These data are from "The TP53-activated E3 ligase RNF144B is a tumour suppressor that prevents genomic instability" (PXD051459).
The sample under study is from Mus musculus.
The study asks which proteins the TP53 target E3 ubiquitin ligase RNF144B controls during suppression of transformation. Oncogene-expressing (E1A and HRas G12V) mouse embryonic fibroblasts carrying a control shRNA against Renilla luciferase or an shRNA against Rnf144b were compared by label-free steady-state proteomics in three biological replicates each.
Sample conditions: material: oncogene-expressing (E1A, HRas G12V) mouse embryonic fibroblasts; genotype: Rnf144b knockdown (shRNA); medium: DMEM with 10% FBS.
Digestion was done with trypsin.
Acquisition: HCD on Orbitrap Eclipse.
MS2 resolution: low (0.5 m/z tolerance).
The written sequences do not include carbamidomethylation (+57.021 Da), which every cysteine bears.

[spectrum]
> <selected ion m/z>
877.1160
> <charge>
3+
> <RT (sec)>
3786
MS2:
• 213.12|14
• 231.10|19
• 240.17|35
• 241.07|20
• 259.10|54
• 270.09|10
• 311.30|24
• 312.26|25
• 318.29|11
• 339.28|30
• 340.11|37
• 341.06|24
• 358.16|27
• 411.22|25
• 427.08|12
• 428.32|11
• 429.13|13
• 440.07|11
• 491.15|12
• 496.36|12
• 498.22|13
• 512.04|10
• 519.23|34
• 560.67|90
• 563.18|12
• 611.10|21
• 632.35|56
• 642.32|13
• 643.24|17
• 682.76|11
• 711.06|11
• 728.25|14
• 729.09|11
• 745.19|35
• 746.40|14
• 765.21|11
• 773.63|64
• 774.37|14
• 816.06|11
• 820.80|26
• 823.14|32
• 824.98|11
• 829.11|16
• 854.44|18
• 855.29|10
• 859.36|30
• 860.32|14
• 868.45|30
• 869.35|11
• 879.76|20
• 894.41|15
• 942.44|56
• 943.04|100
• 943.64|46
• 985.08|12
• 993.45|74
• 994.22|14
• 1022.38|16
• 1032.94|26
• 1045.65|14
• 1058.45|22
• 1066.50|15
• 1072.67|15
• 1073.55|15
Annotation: y5 (642.32) | y7 +PD (854.44) | y9 +PA (1022.38) | y9^2 (512.04) | y11^2 +TP (611.10) | y14^2 +PDI (773.63) | y15^2 +V (823.14) | y17^2 +AA (894.41) | y18^2 +P (942.44) | y19^2 +T (993.45) | b2 +EE (259.10) | b3 +V (358.16) | b4 +A (429.13) | b21^2 (1072.67) | b3-H2O (340.11) | b4-H2O (411.22) | b5-H2O (498.22) | b7-H2O (728.25) | b11-H2O (1066.50) | a2 (231.10) | y7+i (855.29)
Putative IDs:
1) EEVASETPAAVPDITPPAPDRPIEK | 99%
Mods: none
Theoretical neutral mass: 2628.3283 Da
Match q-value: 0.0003
From protein: Protein CASC3 (Casc3, Q8K3W3)
Residues: 374-398
Taxon: Mus musculus
Neutral mass: 2628.326 Da
Stretches of unproven order: S5-E6, P12-I14, T15-P16, P17-A18, P19-D20, P22-K25